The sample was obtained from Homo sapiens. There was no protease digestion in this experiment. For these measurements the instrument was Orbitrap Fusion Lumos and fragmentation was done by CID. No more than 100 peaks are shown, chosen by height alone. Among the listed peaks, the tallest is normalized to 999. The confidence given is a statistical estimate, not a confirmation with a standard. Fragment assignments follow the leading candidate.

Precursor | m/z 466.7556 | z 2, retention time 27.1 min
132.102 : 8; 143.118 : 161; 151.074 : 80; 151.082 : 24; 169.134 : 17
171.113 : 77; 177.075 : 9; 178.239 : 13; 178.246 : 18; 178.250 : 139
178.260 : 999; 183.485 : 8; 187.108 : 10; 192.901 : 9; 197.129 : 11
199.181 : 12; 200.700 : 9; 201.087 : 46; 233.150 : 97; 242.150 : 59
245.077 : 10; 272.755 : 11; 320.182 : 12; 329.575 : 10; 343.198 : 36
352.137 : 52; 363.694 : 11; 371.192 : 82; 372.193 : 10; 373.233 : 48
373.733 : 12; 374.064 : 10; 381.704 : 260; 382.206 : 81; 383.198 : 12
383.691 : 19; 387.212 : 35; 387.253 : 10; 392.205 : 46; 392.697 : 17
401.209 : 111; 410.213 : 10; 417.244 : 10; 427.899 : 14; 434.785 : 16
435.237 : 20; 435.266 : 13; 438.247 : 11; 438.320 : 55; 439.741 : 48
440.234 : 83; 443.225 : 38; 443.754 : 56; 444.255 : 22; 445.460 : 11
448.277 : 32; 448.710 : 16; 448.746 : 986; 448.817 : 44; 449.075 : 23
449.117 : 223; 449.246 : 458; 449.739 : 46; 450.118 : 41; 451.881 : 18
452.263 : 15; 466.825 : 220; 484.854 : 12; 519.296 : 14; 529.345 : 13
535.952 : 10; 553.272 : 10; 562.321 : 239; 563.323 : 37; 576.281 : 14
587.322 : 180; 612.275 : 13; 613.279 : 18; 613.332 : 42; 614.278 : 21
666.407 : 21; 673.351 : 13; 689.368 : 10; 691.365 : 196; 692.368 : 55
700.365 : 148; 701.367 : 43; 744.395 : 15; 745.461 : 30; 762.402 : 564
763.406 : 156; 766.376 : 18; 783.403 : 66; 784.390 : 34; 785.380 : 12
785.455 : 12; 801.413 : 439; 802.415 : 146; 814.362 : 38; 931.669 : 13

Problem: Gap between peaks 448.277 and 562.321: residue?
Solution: Here the gap is 114.044, a match for asparagine (N) with its residue mass of 114.043.

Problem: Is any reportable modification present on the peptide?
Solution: No modifications to list.

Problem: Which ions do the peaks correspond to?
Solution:
y1 +L	132.102
y2 +T	233.150
y3 +S	320.182
y4 +K	448.277
y5 +N	562.321
y6 +E	691.365
y7 +A	762.402
y7^2	381.704
y8^2 +L	438.247
b2 +GL	171.113
b3 +A	242.150
b4 +E	371.192
b6 +NK	613.332
b7 +S	700.365
b8 +T	801.413
b8^2	401.209
y6-H2O	673.351
y7-H2O	744.395
b8-H2O	783.403
b8-NH3	784.390
b8-H2O^2	392.205
b8-NH3^2	392.697
a2	143.118
a4	343.198
int(AE)	201.087
int(AENK)	443.225
b4 iso1	372.193
y7^2 iso1	382.206
y5 iso1	563.323
y6 iso1	692.368
b7 iso1	701.367
y7 iso1	763.406
b8 iso1	802.415

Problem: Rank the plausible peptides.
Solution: GLAENKSTL
Confidence in the match: 99%